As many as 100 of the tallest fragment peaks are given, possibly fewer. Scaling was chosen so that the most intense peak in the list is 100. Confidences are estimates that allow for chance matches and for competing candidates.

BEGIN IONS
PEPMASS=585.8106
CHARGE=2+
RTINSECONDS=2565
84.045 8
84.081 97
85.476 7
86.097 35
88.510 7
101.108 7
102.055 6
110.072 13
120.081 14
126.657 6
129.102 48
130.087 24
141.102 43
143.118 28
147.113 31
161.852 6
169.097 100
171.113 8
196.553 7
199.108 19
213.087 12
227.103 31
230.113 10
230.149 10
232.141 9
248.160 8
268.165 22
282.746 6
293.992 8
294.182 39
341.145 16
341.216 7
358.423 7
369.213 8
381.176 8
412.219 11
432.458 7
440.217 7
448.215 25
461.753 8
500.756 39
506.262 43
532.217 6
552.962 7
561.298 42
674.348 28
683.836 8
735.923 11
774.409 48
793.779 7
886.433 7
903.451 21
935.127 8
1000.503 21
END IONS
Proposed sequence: AVPENVISEGR (99%)
Modified residues: none
Formula: C49H83N15O18
Calculated mass: 1169.6041 Da
Precursor mass error: +2.2 ppm
Intensity explained: 31%
Cleavages seen: 6 of 10
From protein: Sulfurtransferase (LOC115586021, A0A671WCE7)
Order not shown by the fragments: A1-V2, N5-V6, S8-E9, G10-R11
Fragment annotation:
m/z 84.045: imm E-H2O
m/z 86.097: imm L/I
m/z 102.055: imm E
m/z 143.118: a2+
m/z 171.113: b2+
m/z 232.141: y2+
m/z 268.165: b3+
m/z 341.145: int. PEN
m/z 448.215: y4+
m/z 500.756: y9++
m/z 561.298: y5+
m/z 774.409: y7+
m/z 886.433: y8-NH3+
m/z 903.451: y8+
m/z 1000.503: y9+

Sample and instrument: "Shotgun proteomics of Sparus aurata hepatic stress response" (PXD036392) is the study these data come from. Sample source (organism): Sparus aurata. Proteolytic enzyme: trypsin. The measurements were made on Q Exactive.